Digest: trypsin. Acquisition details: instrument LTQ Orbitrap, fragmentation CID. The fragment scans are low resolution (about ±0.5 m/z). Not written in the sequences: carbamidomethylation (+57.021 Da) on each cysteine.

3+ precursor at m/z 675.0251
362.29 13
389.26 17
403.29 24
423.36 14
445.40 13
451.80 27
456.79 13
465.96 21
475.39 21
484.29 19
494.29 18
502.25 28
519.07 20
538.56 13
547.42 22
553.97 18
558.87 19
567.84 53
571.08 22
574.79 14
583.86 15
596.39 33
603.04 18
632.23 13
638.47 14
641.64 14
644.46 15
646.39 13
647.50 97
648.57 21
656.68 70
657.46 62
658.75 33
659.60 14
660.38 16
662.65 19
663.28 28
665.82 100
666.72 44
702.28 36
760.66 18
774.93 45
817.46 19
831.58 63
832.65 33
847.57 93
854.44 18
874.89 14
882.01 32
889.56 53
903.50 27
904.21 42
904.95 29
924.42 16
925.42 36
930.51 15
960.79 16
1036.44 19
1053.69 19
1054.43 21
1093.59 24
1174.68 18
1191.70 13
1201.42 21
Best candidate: GHTTSLYGIGFGPFIITNK
Match confidence: 99%
PTMs: none
Error: -2.0 ppm
Share of listed intensity explained: 31%
Measured neutral mass: 2022.053 Da
Termini: one end was not made by the enzyme
Order not shown by the fragments: G1-S5, L6-G8, P13-I15, N18-K19
Marked peaks:
- 831.58: b16^2+
- 567.84: b11^2+
- 889.56: y8
- 774.93: b15^2+
- 596.39: b12^2+
- 882.01: b17^2+
- 1093.59: y10
- 547.42: y10^2+
- 465.96: b9^2+
- 475.39: y4
- 519.07: y9^2+
- 558.87: b11-18^2+
- 484.29: b5
- 817.46: b8
- 1036.44: y9
- 494.29: b10^2+
- 930.51: b9
- 1191.70: b12
- 445.40: y8^2+
- 456.79: b9-18^2+
- 362.29: y3